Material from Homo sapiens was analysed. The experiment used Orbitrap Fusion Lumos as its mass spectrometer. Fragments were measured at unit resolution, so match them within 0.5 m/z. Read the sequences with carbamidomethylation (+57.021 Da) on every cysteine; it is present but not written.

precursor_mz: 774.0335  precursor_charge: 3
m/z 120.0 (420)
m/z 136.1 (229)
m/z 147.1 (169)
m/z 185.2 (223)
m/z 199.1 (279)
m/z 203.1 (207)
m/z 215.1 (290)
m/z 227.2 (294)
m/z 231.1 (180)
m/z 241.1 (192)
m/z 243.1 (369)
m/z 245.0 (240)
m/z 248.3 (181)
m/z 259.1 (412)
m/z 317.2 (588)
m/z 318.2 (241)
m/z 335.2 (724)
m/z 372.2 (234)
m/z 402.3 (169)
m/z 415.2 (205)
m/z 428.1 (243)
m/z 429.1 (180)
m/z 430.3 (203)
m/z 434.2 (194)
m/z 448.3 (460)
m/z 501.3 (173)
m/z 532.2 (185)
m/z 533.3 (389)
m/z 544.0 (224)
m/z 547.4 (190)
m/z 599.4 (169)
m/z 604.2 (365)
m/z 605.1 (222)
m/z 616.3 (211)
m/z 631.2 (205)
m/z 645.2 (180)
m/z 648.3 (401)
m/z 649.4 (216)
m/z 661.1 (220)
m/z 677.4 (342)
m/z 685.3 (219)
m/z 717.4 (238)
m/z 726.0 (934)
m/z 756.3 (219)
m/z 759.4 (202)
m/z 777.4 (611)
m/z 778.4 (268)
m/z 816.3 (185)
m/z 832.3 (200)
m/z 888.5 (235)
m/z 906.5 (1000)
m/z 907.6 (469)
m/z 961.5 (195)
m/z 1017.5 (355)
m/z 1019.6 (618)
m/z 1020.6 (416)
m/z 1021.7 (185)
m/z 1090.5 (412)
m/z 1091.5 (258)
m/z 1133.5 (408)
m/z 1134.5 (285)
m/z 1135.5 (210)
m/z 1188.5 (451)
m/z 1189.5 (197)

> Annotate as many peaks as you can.
147.1  y1
248.3  y2
335.2  y3
448.3  y4
547.4  y5
648.3  y6
777.4  y7
906.5  y8
1019.6  y9
317.2  b3
616.3  b6
1188.5  b10
231.1  y2-NH3
759.4  y7-H2O
1017.5  y18-H3PO4++
685.3  b7-H3PO4
832.3  b8-H3PO4
961.5  b9-H3PO4
1090.5  b10-H3PO4
402.3  a4
430.3  b4 or y4-H2O
120.0  imm(F)
649.4  y6 13C
778.4  y7 13C
907.6  y8 13C
1020.6  y9 13C
1091.5  b10-H3PO4 13C
1189.5  b10 13C

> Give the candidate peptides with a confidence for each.
TSQIGES(ph)FEEILEETVISTK
Match confidence: high, 90%
Other candidates: none